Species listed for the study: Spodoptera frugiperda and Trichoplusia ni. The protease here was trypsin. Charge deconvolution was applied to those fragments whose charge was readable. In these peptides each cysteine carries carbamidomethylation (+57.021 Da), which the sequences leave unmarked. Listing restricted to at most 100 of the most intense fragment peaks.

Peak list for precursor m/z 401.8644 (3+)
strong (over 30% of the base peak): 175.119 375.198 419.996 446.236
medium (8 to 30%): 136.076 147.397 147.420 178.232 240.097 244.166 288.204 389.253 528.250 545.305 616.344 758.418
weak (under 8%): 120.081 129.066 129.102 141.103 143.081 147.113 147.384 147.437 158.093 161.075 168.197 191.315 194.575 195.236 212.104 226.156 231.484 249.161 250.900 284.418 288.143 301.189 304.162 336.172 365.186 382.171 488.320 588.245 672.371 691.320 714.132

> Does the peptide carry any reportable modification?
The answer is no.

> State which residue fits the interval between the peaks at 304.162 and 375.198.
The residue matching the gap of 71.036 is alanine (A), residue mass 71.037.

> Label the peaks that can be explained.
143.081 [int(AA)], 158.093 [y1-17], 161.075 [a2], 175.119 [y1], 304.162 [y2], 375.198 [y3], 446.236 [y4], 545.305 [y5], 588.245 [b6], 616.344 [y6], 758.418 [y8]

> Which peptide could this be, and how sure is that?
GMEQAAAVAAER (confident, 99%)